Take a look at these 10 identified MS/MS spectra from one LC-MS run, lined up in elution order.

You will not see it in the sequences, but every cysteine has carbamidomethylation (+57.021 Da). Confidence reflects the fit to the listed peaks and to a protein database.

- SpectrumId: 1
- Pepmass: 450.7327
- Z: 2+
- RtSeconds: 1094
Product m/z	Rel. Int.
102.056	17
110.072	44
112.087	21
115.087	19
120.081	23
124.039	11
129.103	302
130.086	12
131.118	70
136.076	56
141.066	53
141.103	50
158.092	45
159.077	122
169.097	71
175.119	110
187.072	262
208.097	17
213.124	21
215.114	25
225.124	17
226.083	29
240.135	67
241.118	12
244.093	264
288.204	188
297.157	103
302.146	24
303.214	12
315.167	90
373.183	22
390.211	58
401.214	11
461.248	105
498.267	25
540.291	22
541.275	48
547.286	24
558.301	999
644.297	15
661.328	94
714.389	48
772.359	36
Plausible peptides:
* GEGVPAASGR (99%)
Precursor mass error: +5.3 ppm
Bond coverage: 6 of 9
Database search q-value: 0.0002
Order not fixed by the main ion series: G1-E2, A7-G9
Annotation: E immonium at 102.056; R-NH3 immonium at 112.087; internal PA-CO at 141.103; y1-NH3 at 158.092; a2 at 159.077; internal PA at 169.097; y1 at 175.119; b2 at 187.072; y2-NH3 at 215.114; b3-H2O at 226.083; internal PAA at 240.135; b3 at 244.093; y3-NH3 at 302.146; y4-NH3 at 373.183; y4 at 390.211; y5 at 461.248; y6-H2O at 540.291; y6-NH3 at 541.275; y6 at 558.301; y8 at 714.389

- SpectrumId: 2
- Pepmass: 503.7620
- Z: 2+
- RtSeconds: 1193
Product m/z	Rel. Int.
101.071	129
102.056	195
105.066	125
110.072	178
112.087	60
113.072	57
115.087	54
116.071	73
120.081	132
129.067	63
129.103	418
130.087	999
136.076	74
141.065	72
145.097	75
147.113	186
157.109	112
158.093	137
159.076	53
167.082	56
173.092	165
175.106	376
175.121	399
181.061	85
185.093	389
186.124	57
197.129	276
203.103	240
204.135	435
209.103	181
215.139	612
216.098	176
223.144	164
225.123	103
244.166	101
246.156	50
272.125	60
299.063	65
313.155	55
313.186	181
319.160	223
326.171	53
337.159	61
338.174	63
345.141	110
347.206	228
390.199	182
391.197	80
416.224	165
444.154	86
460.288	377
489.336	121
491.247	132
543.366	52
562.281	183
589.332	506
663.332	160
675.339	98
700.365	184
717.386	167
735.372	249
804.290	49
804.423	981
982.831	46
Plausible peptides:
* TTSQELTAR (99%)
Precursor mass error: +0.4 ppm
Bond coverage: 7 of 8
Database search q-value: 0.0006
Order not fixed by the main ion series: none
Annotation: Q immonium at 101.071; E immonium at 102.056; R-NH3 immonium at 112.087; y1-H2O at 157.109; y1-NH3 at 158.093; a2 at 175.106; y1 at 175.121; b2-H2O at 185.093; b2 at 203.103; y2 at 246.156; b3-H2O at 272.125; internal SQE at 345.141; y3 at 347.206; y4 at 460.288; y5 at 589.332; y6-NH3 at 700.365; y6 at 717.386; y7 at 804.423

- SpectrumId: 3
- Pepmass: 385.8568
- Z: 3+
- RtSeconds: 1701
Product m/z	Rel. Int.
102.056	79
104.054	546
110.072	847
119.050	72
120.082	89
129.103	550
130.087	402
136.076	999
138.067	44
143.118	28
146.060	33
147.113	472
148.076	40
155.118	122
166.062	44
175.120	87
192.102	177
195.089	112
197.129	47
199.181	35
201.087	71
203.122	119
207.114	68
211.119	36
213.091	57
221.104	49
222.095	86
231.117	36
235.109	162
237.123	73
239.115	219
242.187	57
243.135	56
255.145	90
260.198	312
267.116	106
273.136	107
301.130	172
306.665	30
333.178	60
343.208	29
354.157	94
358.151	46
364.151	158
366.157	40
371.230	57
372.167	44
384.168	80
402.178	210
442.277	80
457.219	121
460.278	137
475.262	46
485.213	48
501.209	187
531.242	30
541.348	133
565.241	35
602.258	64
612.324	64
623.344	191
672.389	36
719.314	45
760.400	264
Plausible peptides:
* MYTHYAELK (99%)
Precursor mass error: +4.8 ppm
Bond coverage: 6 of 8
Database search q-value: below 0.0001
Order not fixed by the main ion series: M1-T3
Annotation: E immonium at 102.056; M immonium at 104.054; H immonium at 110.072; y1-H2O at 129.103; y1-NH3 at 130.087; Y immonium at 136.076; y1 at 147.113; internal AE at 201.087; internal YA-CO at 207.114; internal TH-CO at 211.119; internal TH-H2O at 221.104; internal YA at 235.109; internal TH at 239.115; y2-H2O at 242.187; internal EL at 243.135; y2 at 260.198; b4^2+ at 267.116; internal HY-CO at 273.136; internal HY at 301.130; internal YAE at 364.151; y3-H2O at 371.230; internal HYA at 372.167; b6^2+ at 384.168; internal YTH at 402.178; y4 at 460.278; internal HYAE at 501.209; internal YTHY at 565.241; y5 at 623.344; y6 at 760.400

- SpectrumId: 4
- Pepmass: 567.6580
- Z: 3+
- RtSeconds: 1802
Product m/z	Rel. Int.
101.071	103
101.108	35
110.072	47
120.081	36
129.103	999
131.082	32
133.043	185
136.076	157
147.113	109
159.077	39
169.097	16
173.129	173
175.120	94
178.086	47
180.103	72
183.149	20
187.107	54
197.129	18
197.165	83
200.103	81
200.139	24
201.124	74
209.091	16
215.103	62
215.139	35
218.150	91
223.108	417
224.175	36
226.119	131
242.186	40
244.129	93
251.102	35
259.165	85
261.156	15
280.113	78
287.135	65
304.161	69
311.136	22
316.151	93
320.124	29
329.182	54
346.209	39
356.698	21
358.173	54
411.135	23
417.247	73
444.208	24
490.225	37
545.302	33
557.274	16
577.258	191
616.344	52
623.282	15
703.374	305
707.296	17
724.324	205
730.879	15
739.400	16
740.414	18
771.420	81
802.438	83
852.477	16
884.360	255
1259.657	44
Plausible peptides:
* KLTVDVDKVSAQAQAK (99%)
Precursor mass error: +3.1 ppm
Bond coverage: 11 of 15
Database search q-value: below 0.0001
Order not fixed by the main ion series: K1-L2, T3-V4, D5-D7
Annotation: Q immonium at 101.071; a1 at 101.108; y1-H2O at 129.103; y1 at 147.113; y2-H2O at 200.139; y2-NH3 at 201.124; y2 at 218.150; b2-H2O at 224.175; b2 at 242.186; internal SAQ at 287.135; internal TVD at 316.151; y3-NH3 at 329.182; y3 at 346.209; internal SAQA at 358.173; y4 at 417.247; y5 at 545.302; y6 at 616.344; y7 at 703.374; b7 at 771.420; y8 at 802.438; y12 at 1259.657
Likely also present: SYCFSGEER [z=2] - y1 at 175.120; b2 at 251.102; y2 at 304.161; b3 at 411.135; y4 at 490.225; y5 at 577.258; y6 at 724.324; y7 at 884.360

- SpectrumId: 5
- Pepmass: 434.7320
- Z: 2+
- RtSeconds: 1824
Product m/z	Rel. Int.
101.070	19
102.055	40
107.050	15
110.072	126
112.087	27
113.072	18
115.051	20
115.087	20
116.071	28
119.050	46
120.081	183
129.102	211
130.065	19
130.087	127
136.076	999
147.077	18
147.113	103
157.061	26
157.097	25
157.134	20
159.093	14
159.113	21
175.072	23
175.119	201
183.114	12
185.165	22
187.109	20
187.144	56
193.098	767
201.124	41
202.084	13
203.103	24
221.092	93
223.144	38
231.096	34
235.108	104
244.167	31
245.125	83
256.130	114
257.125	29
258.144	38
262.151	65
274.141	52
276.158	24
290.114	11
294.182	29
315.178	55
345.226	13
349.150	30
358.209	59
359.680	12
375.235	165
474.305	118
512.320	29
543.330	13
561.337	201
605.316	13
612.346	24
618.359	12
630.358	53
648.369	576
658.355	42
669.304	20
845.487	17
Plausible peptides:
* GYSSVLSR (99%)
Precursor mass error: +5.1 ppm
Bond coverage: 6 of 7
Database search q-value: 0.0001
Order not fixed by the main ion series: G1-Y2
Annotation: R-NH3 immonium at 112.087; Y immonium at 136.076; internal SS-CO at 147.077; internal SS-H2O at 157.061; internal SV-CO at 159.113; internal SS at 175.072; y1 at 175.119; internal LS-H2O at 183.114; internal SV at 187.109; a2 at 193.098; internal LS at 201.124; b2 at 221.092; y2-NH3 at 245.125; internal SSV-H2O at 256.130; y2 at 262.151; internal SSV at 274.141; b3-H2O at 290.114; y3-NH3 at 358.209; y3 at 375.235; y4 at 474.305; y5-H2O at 543.330; y5 at 561.337; y6-H2O at 630.358; y6 at 648.369

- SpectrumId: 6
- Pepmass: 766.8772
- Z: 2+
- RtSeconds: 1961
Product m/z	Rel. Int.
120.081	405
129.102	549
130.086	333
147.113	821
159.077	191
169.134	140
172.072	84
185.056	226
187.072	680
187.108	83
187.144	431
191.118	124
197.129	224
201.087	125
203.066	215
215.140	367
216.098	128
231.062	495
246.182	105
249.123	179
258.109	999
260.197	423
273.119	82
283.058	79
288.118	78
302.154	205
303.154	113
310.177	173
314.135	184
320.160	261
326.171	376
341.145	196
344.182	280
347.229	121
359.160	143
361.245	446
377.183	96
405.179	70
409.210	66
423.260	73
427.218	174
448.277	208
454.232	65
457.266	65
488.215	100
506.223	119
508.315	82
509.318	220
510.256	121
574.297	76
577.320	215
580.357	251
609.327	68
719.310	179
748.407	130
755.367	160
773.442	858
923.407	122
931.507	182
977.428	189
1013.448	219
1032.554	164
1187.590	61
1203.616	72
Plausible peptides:
* DDVGNTGTPVETTVK (99%)
Precursor mass error: +2.1 ppm
Bond coverage: 10 of 14
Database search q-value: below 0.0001
Order not fixed by the main ion series: G4-N5, G7-T8, P9-V10
Annotation: y1-H2O at 129.102; y1-NH3 at 130.086; y1 at 147.113; a2 at 203.066; b2 at 231.062; y2 at 246.182; internal GNT at 273.119; internal PVE at 326.171; y3 at 347.229; internal TPVE at 427.218; y4 at 448.277; y5 at 577.320; y7 at 773.442; y9 at 931.507; y10 at 1032.554; y12 at 1203.616

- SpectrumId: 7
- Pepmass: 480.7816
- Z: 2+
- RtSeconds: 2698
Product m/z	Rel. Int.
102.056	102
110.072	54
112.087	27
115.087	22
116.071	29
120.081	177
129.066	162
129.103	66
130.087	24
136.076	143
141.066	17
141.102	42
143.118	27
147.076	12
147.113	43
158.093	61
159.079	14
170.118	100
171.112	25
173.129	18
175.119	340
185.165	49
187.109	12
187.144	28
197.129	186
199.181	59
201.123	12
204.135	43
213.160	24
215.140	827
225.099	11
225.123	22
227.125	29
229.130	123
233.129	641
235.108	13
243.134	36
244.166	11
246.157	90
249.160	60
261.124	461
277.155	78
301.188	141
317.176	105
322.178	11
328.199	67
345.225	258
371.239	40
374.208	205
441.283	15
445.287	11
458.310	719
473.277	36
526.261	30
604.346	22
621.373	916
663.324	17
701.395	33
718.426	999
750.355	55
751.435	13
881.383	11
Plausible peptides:
* EIPYIVAR (99%)
Precursor mass error: +4.8 ppm
Bond coverage: 6 of 7
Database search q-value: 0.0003
Order not fixed by the main ion series: E1-I2
Annotation: a1 at 102.056; R-NH3 immonium at 112.087; Y immonium at 136.076; internal VA-CO at 143.118; y1-NH3 at 158.093; internal VA at 171.112; y1 at 175.119; internal IV-CO at 185.165; internal IV at 213.160; a2 at 215.140; b2-H2O at 225.123; y2-NH3 at 229.130; internal PY-CO at 233.129; b2 at 243.134; y2 at 246.157; internal YI-CO at 249.160; internal PY at 261.124; internal YI at 277.155; b3-H2O at 322.178; y3-NH3 at 328.199; y3 at 345.225; internal IPY at 374.208; y4-NH3 at 441.283; y4 at 458.310; internal PYIV at 473.277; y5-NH3 at 604.346; y5 at 621.373; y6-NH3 at 701.395; y6 at 718.426

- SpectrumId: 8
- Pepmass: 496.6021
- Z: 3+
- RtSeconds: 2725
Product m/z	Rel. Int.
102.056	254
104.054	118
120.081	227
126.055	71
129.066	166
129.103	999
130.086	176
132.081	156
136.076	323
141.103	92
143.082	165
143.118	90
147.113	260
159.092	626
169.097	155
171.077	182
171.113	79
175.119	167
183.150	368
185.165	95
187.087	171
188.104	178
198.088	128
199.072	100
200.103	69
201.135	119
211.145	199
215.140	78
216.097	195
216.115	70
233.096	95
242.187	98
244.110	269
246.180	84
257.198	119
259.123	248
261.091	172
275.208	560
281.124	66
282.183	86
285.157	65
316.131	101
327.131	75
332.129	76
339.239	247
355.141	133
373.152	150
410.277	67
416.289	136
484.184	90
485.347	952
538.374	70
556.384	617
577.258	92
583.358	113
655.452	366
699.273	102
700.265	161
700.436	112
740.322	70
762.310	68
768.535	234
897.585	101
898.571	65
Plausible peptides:
* MEAQSQINGIGLVK (90%)
Precursor mass error: +2.1 ppm
Bond coverage: 6 of 13
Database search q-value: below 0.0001
Order not fixed by the main ion series: M1-E2, Q4-I7, N8-I10, G11-L12
Annotation: E immonium at 102.056; M immonium at 104.054; y1-H2O at 129.103; y1-NH3 at 130.086; y1 at 147.113; a2 at 233.096; y2 at 246.180; b2 at 261.091; b3 at 332.129; y4 at 416.289; y7 at 700.436
Likely also present: NTEGWELVAPIKK [z=3] - b2 at 216.097; y2 at 275.208; y4 at 485.347; y5 at 556.384; y6 at 655.452; y7 at 768.535

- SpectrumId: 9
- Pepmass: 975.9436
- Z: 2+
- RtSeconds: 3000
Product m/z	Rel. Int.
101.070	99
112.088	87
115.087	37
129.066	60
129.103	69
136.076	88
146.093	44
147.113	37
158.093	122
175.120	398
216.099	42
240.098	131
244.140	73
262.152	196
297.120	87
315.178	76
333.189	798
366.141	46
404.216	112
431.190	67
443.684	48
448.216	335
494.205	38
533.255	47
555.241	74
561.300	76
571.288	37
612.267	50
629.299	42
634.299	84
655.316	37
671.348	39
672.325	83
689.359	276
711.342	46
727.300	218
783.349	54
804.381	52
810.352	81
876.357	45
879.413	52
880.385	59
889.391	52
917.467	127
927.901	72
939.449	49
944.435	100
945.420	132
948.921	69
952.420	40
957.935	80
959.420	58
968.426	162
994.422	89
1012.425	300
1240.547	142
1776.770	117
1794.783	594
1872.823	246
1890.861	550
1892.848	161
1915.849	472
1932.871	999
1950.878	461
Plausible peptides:
* QQGSQYSDIFYTEAGEK (90%)
Precursor mass error: +4.3 ppm
Bond coverage: 5 of 16
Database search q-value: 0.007
Order not fixed by the main ion series: Q1-I9, F10-Y11, A14-E16
Annotation: a1 at 101.070; y1-H2O at 129.103; Y immonium at 136.076; y1 at 147.113; b2-NH3 at 240.098; b3-NH3 at 297.120; y4 at 404.216; y5 at 533.255; y6 at 634.299; b8-H2O at 876.357; y8 at 944.435; parent at 1950.878

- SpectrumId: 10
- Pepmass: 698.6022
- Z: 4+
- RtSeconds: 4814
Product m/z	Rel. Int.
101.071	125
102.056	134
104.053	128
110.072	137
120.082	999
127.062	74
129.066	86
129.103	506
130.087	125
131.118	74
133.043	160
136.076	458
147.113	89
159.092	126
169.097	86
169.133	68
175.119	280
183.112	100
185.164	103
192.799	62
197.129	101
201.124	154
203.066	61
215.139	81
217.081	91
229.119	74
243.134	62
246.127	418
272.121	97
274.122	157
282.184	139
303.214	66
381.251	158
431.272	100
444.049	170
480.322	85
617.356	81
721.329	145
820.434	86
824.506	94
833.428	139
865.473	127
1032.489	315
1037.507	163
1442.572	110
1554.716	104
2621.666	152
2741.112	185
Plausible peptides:
* VPALVAAGADVLCIDSSDGFSEWQKR (90%)
Precursor mass error: +5.4 ppm
Bond coverage: 12 of 25
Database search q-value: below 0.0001
Order not fixed by the main ion series: V1-P2, A3-L4, A6-D10, V11-C13, D15-D18, G19-F20, S21-E22
Annotation: Q immonium at 101.071; E immonium at 102.056; F immonium at 120.082; C(cam) immonium at 133.043; W immonium at 159.092; a2 at 169.133; y1 at 175.119; b2 at 197.129; internal PAL at 282.184; y2 at 303.214; b4 at 381.251; y3 at 431.272; b5 at 480.322; y4 at 617.356; y12^2+ at 721.329; y6 at 833.428; b10 at 865.473; y8 at 1037.507; y13 at 1554.716

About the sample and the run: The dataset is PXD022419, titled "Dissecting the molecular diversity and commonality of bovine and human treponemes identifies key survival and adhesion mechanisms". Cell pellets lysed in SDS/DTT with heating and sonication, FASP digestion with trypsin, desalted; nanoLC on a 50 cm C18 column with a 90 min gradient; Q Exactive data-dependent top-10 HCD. Conditions of this sample: material: cell pellet. The proteins were cleaved with trypsin. Source instrument: Q Exactive.